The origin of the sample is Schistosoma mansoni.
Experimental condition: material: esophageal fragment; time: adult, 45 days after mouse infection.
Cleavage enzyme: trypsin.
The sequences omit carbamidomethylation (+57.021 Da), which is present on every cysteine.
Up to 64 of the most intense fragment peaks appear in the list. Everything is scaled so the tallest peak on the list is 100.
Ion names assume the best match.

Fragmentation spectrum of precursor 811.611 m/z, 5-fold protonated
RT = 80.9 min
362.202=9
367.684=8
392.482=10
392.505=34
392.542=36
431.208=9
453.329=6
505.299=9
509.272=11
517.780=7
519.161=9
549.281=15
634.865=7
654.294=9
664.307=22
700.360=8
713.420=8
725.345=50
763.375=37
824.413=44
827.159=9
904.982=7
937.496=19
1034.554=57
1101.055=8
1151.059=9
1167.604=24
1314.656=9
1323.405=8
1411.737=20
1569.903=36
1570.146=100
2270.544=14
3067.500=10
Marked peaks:
  362.20 y(3) +SQK
  509.27 y(4) +F
  725.35 y(6) +SE
  824.41 y(7) +V
  937.50 y(8) +L
  1034.55 y(9) +P
  517.78 y(9)++
Possible identities: {"NFDENRVEYTGGTLENLKHFIQVESVPLVSEFSQK": "60%", "something unlisted": "40%"}